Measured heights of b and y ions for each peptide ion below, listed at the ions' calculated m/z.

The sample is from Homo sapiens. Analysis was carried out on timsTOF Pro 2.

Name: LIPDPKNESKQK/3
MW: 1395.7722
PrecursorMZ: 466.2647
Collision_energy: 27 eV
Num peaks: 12
275.171 50 y2
403.266 24 y3
431.243 14 y7^2+
479.769 100 y8^2+
490.298 34 y4
537.283 71 y9^2+
585.809 96 y10^2+
619.341 35 y5
733.384 45 y6
861.479 45 y7
958.532 61 y8
1073.559 13 y9

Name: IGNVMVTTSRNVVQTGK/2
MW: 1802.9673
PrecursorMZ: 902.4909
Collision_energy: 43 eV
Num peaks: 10
285.156 23 b3
305.182 17 y3
433.241 8 y4
614.333 21 b6
901.521 100 y8
903.460 17 b9
1059.562 20 b10
1089.601 16 y10
1289.717 15 y12
1519.826 11 y14

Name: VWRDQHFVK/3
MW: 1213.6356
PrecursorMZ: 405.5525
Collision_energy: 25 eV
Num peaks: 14
246.181 42 y2
329.687 13 y5^2+
393.250 31 y3
411.704 100 b6^2+
442.256 2 b3
465.251 60 y7^2+
485.238 34 b7^2+
557.283 38 b4
558.291 92 y8^2+
658.367 17 y5
685.342 12 b5
773.394 30 y6
822.401 44 b6
969.469 21 b7

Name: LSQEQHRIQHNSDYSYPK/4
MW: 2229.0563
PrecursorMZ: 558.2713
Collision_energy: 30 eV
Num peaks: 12
244.166 35 y2
494.261 66 y4
555.746 84 y9^2+
586.283 16 b5
657.324 26 y5
754.368 64 y12^2+
772.351 63 y6
859.383 38 y7
868.909 51 b14^2+
879.443 77 b7
886.927 62 y14^2+
912.425 100 b15^2+

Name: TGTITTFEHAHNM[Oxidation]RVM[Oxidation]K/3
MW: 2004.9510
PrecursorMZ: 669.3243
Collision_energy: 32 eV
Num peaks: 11
260.124 73 b3
474.256 62 b5
578.279 49 y9^2+
716.335 67 y11^2+
766.858 98 y12^2+
810.396 36 y6
817.382 100 y13^2+
873.924 51 y14^2+
924.448 29 y15^2+
947.455 34 y7
952.959 33 y16^2+

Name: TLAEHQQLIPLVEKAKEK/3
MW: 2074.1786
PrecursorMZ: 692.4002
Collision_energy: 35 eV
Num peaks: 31
366.716 31 y6^2+
404.250 27 y3
404.701 16 b7^2+
416.250 34 y7^2+
461.243 95 b8^2+
475.287 23 y4
517.785 29 b9^2+
521.319 98 y9^2+
566.311 40 b10^2+
577.861 21 y10^2+
603.382 24 y5
622.854 18 b11^2+
680.336 22 b6
732.425 28 y6
736.909 10 b13^2+
762.461 17 y13^2+
808.395 38 b7
830.991 29 y14^2+
831.493 37 y7
836.475 45 b15^2+
895.512 20 y15^2+
921.479 45 b8
931.031 3 y16^2+
944.578 36 y8
965.044 22 b17^2+
1034.563 26 b9
1041.630 100 y9
1131.616 15 b10
1154.714 14 y10
1244.700 7 b11
1343.768 20 b12

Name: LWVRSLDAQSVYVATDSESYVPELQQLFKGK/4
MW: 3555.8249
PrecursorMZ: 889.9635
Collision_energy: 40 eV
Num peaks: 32
332.229 55 y3
479.298 54 y4
535.293 43 b9^2+
578.809 43 b10^2+
594.343 9 y10^2+
628.343 52 b11^2+
709.875 51 b12^2+
720.440 47 y6
725.409 27 y12^2+
755.456 19 b6
759.409 48 b13^2+
794.928 42 b14^2+
833.446 45 y14^2+
876.962 21 y15^2+
934.475 36 y16^2+
941.520 24 b8
961.583 100 y8
984.999 41 y17^2+
1020.518 29 y18^2+
1069.579 27 b9
1070.052 31 y19^2+
1136.050 25 b20^2+
1151.584 60 y20^2+
1156.611 29 b10
1187.678 26 y10
1201.118 45 y21^2+
1244.634 33 y22^2+
1255.679 56 b11
1286.747 28 y11
1308.663 27 y23^2+
1418.743 23 b12
1536.842 4 y13

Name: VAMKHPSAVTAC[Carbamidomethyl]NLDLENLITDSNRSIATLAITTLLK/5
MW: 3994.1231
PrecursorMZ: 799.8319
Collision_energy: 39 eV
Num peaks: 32
436.794 67 y8^2+
461.252 51 b9^2+
474.329 29 y4
511.776 74 b10^2+
547.295 69 b11^2+
567.307 35 b5
575.376 82 y5
627.310 58 b12^2+
684.332 42 b13^2+
688.460 40 y6
740.874 53 b14^2+
751.392 36 b7
759.497 50 y7
798.387 100 b15^2+
801.483 62 y15^2+
822.429 49 b8
854.929 62 b16^2+
858.996 45 y16^2+
872.582 36 y8
909.520 48 y17^2+
919.450 63 b17^2+
921.497 42 b9
966.062 76 y18^2+
973.629 57 y9
976.472 27 b18^2+
1022.545 11 b10
1033.014 64 b19^2+
1044.666 35 y10
1079.626 37 y20^2+
1089.556 38 b20^2+
1093.582 17 b11
1144.147 49 y21^2+

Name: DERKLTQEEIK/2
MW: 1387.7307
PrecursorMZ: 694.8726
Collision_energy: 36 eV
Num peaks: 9
260.197 100 y2
389.239 61 y3
518.282 22 y4
646.341 34 y5
743.405 61 b6
871.463 42 b7
1000.506 40 b8
1129.548 44 b9
1242.632 19 b10

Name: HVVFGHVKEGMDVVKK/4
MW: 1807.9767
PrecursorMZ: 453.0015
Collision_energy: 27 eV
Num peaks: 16
237.135 82 b2
275.208 100 y2
336.203 54 b3
339.180 90 b6^2+
374.276 53 y3
453.242 21 y8^2+
473.345 56 y4
540.293 33 b5
588.372 28 y5
663.864 67 y12^2+
668.827 58 b12^2+
677.352 56 b6
776.420 63 b7
776.433 26 y7
905.476 77 y8
1033.571 34 y9

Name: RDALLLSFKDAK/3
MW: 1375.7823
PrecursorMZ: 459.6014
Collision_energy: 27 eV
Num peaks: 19
272.135 35 b2
304.674 42 y5^2+
333.177 38 y3
343.172 27 b3
404.732 7 y7^2+
456.257 47 b4
461.272 33 y4
461.274 28 y8^2+
522.814 31 b9^2+
569.341 100 b5
580.327 20 b10^2+
608.340 18 y5
615.846 41 b11^2+
682.425 52 b6
695.372 35 y6
769.457 28 b7
808.456 8 y7
916.525 18 b8
921.540 15 y8